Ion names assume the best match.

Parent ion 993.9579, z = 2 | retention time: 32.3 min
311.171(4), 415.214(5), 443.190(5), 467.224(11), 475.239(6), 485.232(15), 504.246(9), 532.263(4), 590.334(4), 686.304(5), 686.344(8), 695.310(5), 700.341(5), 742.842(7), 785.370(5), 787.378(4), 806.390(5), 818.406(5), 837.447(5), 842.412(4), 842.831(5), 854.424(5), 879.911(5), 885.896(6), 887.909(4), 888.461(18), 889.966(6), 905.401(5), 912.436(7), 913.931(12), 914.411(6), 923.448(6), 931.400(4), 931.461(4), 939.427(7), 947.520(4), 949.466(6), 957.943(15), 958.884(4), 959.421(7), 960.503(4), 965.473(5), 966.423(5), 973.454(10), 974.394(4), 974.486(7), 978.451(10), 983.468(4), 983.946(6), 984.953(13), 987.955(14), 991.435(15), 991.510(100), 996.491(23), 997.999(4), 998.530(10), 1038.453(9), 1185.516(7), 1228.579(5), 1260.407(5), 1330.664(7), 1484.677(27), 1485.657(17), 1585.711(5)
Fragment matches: y9 at 1038.453, y10 at 1185.516, y13 at 1484.677, y13++ at 742.842, y14 at 1585.711, b9 at 949.466, y8-H2O at 905.401, b5-H2O at 485.232, b8-NH3 at 785.370, b9-H2O at 931.461, precursor-H2O++ at 984.953
First choice: VNSTTPTTFDQTAEATM(+15.99)R, 60%
Neutral mass: 1985.901 Da

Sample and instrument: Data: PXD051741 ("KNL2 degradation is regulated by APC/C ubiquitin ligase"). Sampled organism(s): Arabidopsis thaliana. Conditions of this sample: extract: IgG bead affinity purification, in-gel tryptic digest. Cleaved with trypsin. Mass spectrometer: maXis.